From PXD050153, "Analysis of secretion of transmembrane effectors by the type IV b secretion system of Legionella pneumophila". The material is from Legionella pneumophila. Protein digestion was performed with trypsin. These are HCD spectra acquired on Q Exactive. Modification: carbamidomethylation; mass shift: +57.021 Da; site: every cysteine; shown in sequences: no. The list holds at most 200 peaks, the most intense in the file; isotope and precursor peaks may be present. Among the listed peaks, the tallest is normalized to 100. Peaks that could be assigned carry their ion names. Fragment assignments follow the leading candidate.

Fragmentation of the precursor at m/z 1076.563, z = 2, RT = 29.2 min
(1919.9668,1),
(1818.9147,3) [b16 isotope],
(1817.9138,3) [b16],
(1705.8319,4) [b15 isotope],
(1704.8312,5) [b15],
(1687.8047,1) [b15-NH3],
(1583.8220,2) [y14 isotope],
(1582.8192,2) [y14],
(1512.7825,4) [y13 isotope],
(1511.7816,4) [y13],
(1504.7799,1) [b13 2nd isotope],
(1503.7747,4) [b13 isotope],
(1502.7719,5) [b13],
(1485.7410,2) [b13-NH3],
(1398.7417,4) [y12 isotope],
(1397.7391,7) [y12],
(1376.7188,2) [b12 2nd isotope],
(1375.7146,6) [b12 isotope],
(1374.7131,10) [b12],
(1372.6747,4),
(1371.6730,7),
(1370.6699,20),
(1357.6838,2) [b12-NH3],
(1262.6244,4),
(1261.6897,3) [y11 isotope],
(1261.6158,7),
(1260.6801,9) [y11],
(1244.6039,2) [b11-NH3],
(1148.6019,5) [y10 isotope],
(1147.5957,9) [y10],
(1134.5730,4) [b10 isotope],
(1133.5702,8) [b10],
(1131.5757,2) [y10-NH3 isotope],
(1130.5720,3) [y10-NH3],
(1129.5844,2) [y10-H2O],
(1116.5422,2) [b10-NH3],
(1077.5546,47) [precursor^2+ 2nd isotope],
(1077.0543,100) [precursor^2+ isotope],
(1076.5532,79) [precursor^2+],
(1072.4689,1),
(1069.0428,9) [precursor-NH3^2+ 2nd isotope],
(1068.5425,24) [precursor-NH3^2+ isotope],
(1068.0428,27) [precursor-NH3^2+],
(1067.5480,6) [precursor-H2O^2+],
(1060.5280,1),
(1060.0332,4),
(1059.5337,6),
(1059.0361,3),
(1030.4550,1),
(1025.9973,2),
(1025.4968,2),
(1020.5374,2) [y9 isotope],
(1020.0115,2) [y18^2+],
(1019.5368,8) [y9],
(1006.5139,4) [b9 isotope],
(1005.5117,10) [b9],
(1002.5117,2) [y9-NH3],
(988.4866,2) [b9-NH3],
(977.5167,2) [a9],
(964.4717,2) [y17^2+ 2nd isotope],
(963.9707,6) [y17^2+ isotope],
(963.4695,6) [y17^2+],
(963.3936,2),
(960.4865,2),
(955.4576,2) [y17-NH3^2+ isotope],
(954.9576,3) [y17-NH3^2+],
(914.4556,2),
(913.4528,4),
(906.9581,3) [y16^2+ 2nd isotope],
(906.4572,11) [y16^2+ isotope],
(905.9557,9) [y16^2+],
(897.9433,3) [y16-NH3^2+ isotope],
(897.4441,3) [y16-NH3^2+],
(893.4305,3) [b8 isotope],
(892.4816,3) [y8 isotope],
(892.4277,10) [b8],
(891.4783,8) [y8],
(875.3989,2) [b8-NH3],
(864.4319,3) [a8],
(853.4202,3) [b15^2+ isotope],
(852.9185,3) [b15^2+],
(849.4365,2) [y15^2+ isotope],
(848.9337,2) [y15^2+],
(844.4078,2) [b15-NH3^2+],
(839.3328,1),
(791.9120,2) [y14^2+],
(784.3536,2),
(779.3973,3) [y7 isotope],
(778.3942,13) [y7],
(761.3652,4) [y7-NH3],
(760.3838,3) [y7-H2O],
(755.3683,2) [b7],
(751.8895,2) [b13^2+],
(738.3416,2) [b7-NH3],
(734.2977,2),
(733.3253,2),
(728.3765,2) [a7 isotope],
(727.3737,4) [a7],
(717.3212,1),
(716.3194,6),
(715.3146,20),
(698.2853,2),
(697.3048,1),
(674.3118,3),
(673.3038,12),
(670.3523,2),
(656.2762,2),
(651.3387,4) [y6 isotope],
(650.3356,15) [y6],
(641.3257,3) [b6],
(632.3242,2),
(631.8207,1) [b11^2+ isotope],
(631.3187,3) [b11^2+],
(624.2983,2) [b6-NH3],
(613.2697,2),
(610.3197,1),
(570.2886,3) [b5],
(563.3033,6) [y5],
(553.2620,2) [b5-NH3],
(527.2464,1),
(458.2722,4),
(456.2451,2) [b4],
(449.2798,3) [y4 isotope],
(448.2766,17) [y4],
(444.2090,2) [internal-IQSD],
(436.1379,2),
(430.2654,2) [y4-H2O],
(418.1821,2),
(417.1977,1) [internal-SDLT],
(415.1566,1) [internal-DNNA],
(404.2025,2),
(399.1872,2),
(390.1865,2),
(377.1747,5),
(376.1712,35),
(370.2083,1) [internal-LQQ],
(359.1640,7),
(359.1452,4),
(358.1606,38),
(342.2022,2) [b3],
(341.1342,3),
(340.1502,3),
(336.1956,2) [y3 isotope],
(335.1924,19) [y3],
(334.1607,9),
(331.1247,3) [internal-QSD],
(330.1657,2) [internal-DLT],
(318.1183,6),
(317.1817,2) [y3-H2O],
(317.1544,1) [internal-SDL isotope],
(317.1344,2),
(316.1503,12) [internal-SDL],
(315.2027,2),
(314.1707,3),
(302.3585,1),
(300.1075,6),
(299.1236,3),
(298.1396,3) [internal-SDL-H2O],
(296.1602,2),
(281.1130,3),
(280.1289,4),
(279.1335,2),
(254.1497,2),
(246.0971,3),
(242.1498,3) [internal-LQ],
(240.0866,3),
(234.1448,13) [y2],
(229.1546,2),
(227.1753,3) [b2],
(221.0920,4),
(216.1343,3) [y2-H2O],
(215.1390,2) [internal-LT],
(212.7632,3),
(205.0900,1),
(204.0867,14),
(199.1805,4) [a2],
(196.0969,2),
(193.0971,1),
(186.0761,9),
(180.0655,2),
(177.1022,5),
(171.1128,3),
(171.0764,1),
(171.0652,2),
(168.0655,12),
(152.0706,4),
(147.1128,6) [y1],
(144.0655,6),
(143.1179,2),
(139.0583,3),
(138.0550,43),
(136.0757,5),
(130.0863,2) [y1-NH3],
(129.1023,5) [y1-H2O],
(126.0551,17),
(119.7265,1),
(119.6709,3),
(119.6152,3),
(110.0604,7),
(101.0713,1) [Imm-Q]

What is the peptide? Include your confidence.
LLDNNANHLQQIQSDLTSK
Reliability: strong, 90%